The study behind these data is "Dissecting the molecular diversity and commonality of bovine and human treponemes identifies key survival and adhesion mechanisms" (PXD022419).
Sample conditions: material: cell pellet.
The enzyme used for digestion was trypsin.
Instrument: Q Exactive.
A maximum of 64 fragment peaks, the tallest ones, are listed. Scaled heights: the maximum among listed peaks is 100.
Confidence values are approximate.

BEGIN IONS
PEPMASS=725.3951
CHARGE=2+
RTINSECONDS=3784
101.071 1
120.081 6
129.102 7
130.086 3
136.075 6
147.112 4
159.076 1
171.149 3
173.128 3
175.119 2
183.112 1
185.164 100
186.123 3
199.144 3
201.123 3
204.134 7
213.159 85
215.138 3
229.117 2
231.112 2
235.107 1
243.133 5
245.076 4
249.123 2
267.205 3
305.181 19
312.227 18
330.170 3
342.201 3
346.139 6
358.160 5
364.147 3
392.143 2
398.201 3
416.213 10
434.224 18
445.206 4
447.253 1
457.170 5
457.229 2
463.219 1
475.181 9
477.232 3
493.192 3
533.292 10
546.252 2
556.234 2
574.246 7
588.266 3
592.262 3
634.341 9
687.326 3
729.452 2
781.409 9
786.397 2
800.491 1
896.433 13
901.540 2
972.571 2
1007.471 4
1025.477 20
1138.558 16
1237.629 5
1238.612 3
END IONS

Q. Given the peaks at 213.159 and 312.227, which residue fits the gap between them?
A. Peak-to-peak difference 99.068; matches valine (V), residue mass 99.068.

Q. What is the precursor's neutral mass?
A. 1448.776 Da, calculated as (m/z − 1.00728) × 2.

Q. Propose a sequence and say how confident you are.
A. LVVIEDFTVETGK (0.99)

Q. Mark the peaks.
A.
185.164  a2
213.159  b2
1025.477  y9
305.181  y3
312.227  b3
434.224  y4
1138.558  y10
896.433  y8
416.213  y4-H2O
533.292  y5
781.409  y7
634.341  y6
204.134  y2
129.102  y1-H2O
346.139  int(DFT-H2O)
120.081  immonium F
1237.629  y11
358.160  int(IED)
243.133  int(IE)
1007.471  y9-H2O
147.112  y1
245.076  int(ED)
364.147  int(DFT)
215.138  int(IE-CO)
199.144  int(VV)
201.123  int(TV)
493.192  int(EDFT)
173.128  int(TV-CO)
477.232  int(FTVE)
130.086  y1-NH3
342.201  int(VIE)
171.149  int(VV-CO)
186.123  y2-H2O
457.229  int(VIED)
229.117  int(VE)
231.112  int(FT-H2O)
392.143  int(EDF)
249.123  int(FT)
463.219  int(DFTV)
183.112  int(TV-H2O)
159.076  int(TG)

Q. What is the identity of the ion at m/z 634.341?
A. The signal at m/z 634.341 is annotated y6: the last 6 residues (TVETGK), charge 1+.